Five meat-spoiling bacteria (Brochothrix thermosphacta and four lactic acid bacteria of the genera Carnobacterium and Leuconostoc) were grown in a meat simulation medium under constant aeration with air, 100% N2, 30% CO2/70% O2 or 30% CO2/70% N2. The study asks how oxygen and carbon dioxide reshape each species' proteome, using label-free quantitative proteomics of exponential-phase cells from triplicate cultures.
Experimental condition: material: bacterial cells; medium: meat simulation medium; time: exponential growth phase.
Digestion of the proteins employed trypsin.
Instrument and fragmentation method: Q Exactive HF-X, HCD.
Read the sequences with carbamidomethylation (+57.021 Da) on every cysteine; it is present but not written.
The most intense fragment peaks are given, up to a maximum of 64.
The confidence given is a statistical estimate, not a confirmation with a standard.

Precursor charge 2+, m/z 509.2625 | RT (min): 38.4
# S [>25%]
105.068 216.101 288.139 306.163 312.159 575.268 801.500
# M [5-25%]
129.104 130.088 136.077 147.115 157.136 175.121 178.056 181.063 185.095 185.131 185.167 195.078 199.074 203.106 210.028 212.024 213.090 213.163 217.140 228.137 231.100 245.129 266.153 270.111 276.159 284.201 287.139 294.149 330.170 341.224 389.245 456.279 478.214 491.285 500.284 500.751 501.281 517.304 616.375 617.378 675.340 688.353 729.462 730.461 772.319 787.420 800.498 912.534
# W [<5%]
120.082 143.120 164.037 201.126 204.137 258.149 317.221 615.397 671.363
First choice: ETVLPGDMR
P(correct): 99%
Modifications: none
Monoisotopic mass: 1016.4961 Da
Precursor mass error: +14.1 ppm
Explained intensity: 35%
Bonds covered: 6 of 8
Protein: ATP-dependent helicase/nuclease subunit A (addA, A0A7Z8G4J8)
Taxon: Carnobacterium divergens
Neutral mass: 1016.510 Da
Fragment ions: 175.12 is y1, 203.11 is a2, 213.09 is b2-H2O, 231.10 is b2, 270.11 is int. PGD, 288.14 is y5²⁺, 306.16 is y2, 312.16 is b3-H2O, 330.17 is b3, 478.21 is y4, 500.75 is precursor-NH3²⁺, 575.27 is y5, 688.35 is y6, 787.42 is y7
Apparently also in the isolation window: SQALVQLEK (2+), giving 147.12 is y1, 216.10 is b2, 276.16 is y2, 287.14 is b3, 389.25 is y3, 517.30 is y4, 616.38 is y5, 729.46 is y6, 800.50 is y7